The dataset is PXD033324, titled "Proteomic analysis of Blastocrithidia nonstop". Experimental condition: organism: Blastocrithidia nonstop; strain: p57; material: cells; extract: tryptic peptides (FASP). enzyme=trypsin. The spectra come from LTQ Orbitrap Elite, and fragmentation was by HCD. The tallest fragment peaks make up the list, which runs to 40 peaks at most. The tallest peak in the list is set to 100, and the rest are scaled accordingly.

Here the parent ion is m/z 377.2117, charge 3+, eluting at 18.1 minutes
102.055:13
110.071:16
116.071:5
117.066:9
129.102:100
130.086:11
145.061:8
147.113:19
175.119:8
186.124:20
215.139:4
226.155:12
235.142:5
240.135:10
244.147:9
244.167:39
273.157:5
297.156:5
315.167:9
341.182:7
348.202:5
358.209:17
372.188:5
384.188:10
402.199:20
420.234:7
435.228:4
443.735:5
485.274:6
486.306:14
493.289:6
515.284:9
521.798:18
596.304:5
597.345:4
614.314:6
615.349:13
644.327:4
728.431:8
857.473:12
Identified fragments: 129.102: y(1)-H2O | 244.167: y(2) | 402.199: b(4) | 186.124: GK internal | 147.113: y(1) | 521.798: y(9) 2+ | 358.209: y(3) | 486.306: y(4) | 615.349: y(5) | 102.055: E immonium | 226.155: y(2)-H2O | 857.473: y(7) | 130.086: y(1)-NH3 | 384.188: b(4)-H2O | 515.284: b(5) | 315.167: GKE internal | 117.066: a(2) | 145.061: b(2) | 728.431: y(6) | 341.182: y(3)-NH3 | 420.234: y(7)-H2O 2+ | 493.289: y(8) 2+ | 485.274: LEKN internal | 273.157: b(3) | 372.188: EKN internal | 297.156: GKE-H2O internal | 235.142: y(4)-NH3 2+ | 348.202: y(9) 3+ | 443.735: b(8) 2+ | 644.327: b(6)
Candidate: SGKELEKNPK
Confidence: 99%
Formula: C48H84N14O17
Calculated monoisotopic mass: 1128.6139 Da
Bonds covered: 9 of 9
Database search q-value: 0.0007
Observed mass: 1128.613 Da